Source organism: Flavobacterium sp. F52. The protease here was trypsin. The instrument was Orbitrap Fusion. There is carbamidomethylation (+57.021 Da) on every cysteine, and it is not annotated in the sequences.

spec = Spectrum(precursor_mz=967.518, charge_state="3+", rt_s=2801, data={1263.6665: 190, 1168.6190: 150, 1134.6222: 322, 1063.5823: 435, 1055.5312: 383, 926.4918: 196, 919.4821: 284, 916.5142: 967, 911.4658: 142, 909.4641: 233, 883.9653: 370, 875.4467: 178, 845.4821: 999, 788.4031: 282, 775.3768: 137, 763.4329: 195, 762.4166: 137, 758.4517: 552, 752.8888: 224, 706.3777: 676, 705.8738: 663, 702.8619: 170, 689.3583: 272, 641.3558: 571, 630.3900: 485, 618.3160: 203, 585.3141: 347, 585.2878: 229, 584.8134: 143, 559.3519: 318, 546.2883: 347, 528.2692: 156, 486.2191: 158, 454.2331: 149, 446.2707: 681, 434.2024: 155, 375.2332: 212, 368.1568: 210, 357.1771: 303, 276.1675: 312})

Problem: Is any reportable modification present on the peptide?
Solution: Negative.

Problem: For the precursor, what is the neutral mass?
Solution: 2899.532 Da, the result of (m/z minus 1.00728) times 3.

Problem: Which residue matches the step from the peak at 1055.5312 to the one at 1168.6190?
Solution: With a residue mass of 113.0841, leucine or isoleucine (L/I) matches the gap of 113.0878.

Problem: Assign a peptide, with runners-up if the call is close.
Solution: QAGLTLNDIELIELNEAFASQALAVTR
Probability correct: 0.99

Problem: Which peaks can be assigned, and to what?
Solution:
m/z 276.1675: y2
m/z 375.2332: y3
m/z 446.2707: y4
m/z 559.3519: y5
m/z 630.3900: y6
m/z 758.4517: y7
m/z 845.4821: y8
m/z 916.5142: y9
m/z 1063.5823: y10
m/z 1134.6222: y11
m/z 1263.6665: y12
m/z 689.3583: y13 2+
m/z 926.4918: b9
m/z 1055.5312: b10
m/z 1168.6190: b11
m/z 454.2331: b5-NH3
m/z 909.4641: b9-NH3
m/z 357.1771: int. ELN
m/z 434.2024: int. FASQ
m/z 486.2191: int. ELNE